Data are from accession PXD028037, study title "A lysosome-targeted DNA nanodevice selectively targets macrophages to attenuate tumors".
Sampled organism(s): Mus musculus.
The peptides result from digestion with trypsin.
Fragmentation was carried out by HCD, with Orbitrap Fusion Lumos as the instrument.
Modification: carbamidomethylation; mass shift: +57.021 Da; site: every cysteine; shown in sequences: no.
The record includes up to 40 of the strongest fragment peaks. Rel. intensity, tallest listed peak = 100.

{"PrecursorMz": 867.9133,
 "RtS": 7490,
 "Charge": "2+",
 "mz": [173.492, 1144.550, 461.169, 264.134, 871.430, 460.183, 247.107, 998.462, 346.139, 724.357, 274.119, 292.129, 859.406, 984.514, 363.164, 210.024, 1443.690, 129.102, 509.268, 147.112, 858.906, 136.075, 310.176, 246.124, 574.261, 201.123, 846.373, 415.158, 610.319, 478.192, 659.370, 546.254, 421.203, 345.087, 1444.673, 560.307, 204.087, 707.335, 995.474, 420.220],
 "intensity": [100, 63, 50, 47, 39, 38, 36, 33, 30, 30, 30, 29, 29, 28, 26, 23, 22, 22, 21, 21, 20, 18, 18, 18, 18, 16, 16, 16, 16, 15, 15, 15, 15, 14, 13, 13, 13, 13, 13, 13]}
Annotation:
1144.55 → y9
461.17 → b4-NH3
264.13 → a2
871.43 → y7
460.18 → b4-H2O
346.14 → b3-NH3
724.36 → y6
274.12 → b2-H2O
292.13 → b2
859.41 → precursor-H2O 2+ isotope
984.51 → y8
363.16 → b3
1443.69 → y12
129.10 → y1-H2O
509.27 → y4
147.11 → y1
858.91 → precursor-H2O 2+
136.08 → imm Y
310.18 → y2
846.37 → b7-H2O
610.32 → y5
478.19 → b4
421.20 → y3-NH3
707.34 → y6-NH3
420.22 → y3-H2O
Rank 1: QYADICLFNTAQYK [0.99]
Modifications: only the fixed ones
Monoisotopic mass: 1733.8083 Da
Bond coverage: 11 of 13
Protein match: Beta-arrestin-1 (Arrb1, Q8BWG8)
Organism: Mus musculus
Observed mass: 1733.812 Da
Order not fixed by the main ion series: Q1-Y2, A11-Q12